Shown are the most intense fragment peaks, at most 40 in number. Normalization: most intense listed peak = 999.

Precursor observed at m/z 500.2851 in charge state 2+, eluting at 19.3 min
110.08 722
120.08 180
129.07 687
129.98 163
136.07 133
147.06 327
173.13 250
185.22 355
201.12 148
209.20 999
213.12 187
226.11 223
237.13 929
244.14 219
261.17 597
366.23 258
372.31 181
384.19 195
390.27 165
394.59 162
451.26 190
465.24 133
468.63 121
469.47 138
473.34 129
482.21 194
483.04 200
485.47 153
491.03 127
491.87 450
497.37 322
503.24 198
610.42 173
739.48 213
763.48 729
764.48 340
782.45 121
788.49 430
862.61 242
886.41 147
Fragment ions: y1 +K = 147.06 | y2 +N = 261.17 | y3 +E = 390.27 | y4 +I = 503.24 | y6 +FI = 763.48 | y7 +V = 862.61 | b2 +HV = 237.13 | b3 +F = 384.19 | b4 +I = 497.37 | b5 +I = 610.42 | b6 +E = 739.48 | y1-H2O = 129.07 | y2-NH3 = 244.14 | b3-H2O = 366.23 | a2 = 209.20 | imm F = 120.08 | y6 iso1 = 764.48
Best candidate: HVFIIENK, 99%
Modified residues: none | Monoisotopic mass: 998.5549 Da | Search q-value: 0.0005 | Order not shown by the fragments: none

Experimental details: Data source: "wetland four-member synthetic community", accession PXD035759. Experimental condition: organism: Ruminiclostridium cellulolyticum + Desulfovibrio vulgaris + Methanospirillum hungatei + Methanosaeta concilii; strain: H10 + Hildenborough + JF-1 + GP6; material: cells (quad-culture cell pellet); medium: modified VM medium with 10 g/L cellulose. Proteins were digested with trypsin. Recorded with HCD fragmentation (instrument: LTQ Orbitrap Elite). Fragments were measured at unit resolution, so match them within 0.5 m/z.